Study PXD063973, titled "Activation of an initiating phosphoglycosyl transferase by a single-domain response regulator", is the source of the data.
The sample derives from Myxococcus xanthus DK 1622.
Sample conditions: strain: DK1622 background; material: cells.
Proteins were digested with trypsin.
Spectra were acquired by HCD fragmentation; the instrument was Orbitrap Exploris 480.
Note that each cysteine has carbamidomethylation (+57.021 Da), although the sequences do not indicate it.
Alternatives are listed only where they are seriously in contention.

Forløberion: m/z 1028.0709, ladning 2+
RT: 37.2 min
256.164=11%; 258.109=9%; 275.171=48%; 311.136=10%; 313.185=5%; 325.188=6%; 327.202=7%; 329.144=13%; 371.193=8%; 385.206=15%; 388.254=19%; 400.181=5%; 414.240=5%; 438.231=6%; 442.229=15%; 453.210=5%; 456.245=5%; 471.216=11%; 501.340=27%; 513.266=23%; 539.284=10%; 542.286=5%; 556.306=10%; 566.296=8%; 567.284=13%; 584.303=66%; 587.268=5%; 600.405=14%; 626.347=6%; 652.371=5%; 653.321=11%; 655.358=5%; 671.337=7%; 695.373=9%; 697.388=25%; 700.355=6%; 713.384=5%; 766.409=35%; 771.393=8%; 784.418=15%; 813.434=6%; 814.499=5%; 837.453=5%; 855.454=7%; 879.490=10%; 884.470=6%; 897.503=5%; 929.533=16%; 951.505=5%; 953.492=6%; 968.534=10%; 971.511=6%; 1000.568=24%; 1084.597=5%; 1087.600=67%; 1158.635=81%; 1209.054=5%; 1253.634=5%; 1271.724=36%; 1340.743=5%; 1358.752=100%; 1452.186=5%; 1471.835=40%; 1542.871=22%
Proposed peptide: AAIEQAISLASADDVVLIAGK, confident
PTMs: none
Chemical formula: C90H155N23O31
Calculated monoisotopic mass: 2054.1259 Da
Backbone bonds with an ion: 15 of 20
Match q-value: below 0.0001
Protein's organism: Myxococcus xanthus
Labelled peaks: 256.164: b3, 258.109: internal EQ, 275.171: y3, 311.136: internal EQA-H2O, 313.185: internal QAI, 329.144: internal EQA, 371.193: internal IEQ, 385.206: b4, 388.254: y4, 442.229: internal AIEQ, 501.340: y5, 513.266: b5, 556.306: a6, 566.296: b6-H2O, 584.303: b6, 600.405: y6, 697.388: b7, 766.409: b8-H2O, 784.418: b8, 814.499: y8, 879.490: b9-H2O, 897.503: b9, 929.533: y9, 951.505: b10-NH3, 968.534: b10, 1000.568: y10, 1087.600: y11, 1158.635: y12, 1271.724: y13, 1340.743: y14-H2O, 1358.752: y14, 1471.835: y15, 1542.871: y16